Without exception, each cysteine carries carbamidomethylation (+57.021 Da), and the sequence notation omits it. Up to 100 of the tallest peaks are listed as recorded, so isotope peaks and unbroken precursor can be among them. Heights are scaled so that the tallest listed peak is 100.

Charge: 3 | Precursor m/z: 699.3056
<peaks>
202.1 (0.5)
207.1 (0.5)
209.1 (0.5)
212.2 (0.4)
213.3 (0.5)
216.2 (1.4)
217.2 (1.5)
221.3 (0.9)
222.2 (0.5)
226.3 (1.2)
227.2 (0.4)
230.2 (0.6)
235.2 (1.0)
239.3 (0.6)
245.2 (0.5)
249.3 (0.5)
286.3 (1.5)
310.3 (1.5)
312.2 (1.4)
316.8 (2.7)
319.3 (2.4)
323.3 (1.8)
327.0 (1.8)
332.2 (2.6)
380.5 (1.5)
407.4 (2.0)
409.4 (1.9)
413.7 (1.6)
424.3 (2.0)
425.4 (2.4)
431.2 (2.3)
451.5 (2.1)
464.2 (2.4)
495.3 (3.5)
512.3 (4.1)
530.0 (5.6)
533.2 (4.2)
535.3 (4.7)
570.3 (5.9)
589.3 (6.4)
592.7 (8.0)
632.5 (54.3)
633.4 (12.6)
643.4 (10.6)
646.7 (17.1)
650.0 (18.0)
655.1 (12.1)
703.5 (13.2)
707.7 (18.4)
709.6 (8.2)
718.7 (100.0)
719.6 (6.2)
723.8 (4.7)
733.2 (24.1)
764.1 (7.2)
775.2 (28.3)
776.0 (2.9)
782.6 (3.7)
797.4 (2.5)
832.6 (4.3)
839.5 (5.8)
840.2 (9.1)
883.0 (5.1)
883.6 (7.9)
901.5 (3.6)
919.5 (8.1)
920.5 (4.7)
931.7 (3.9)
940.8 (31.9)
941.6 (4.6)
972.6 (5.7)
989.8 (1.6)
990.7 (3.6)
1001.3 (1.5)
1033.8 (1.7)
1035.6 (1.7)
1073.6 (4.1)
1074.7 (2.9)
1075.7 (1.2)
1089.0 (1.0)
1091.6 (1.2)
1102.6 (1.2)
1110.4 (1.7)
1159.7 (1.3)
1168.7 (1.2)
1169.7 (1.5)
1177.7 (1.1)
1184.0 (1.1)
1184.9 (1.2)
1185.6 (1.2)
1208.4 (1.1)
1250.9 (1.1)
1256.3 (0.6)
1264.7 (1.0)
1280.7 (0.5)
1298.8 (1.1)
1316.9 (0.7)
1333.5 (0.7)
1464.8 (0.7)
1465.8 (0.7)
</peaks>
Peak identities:
- 319.3: y3
- 535.3: y5
- 632.5: y6
- 316.8: y6 2+
- 703.5: y7
- 832.6: y8
- 919.5: y9
- 990.7: y10
- 707.7: y14 2+
- 764.1: y15 2+
- 839.5: y16 2+
- 883.0: y17 2+
- 940.8: y18 2+
- 332.2: b3
- 570.3: b5
- 589.3: b11 2+
- 733.2: b14 2+
- 431.2: y4-NH3
- 901.5: y9-H2O
- 972.6: y10-H2O
- 1073.6: y11-H2O
- 650.0: y13-H2O 2+
- 931.7: y18-H2O 2+
- 633.4: y6 iso1
- 920.5: y9 iso1
- 1074.7: y11-H2O iso1
Top hit: SEDSELPPQTASEAPSEGSR with a sodium ion in place of a proton (+21.982 Da); the site is not settled
Match confidence: 90%
Organism: Homo sapiens
Precursor neutral mass: 2094.895 Da

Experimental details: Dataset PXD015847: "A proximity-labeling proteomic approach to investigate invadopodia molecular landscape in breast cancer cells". Source organism: Homo sapiens. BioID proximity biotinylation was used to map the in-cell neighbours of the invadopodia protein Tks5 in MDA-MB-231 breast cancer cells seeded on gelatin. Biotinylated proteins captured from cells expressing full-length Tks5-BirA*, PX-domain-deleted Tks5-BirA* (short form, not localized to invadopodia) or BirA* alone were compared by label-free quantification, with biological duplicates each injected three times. Recorded for this sample: strain: MDA-MB-231; material: cells; extract: avidin pulldown of biotinylated proteins. The proteins were cleaved with trypsin. The mass spectrometer was LTQ Orbitrap Velos. Fragment tolerance: 0.5 m/z.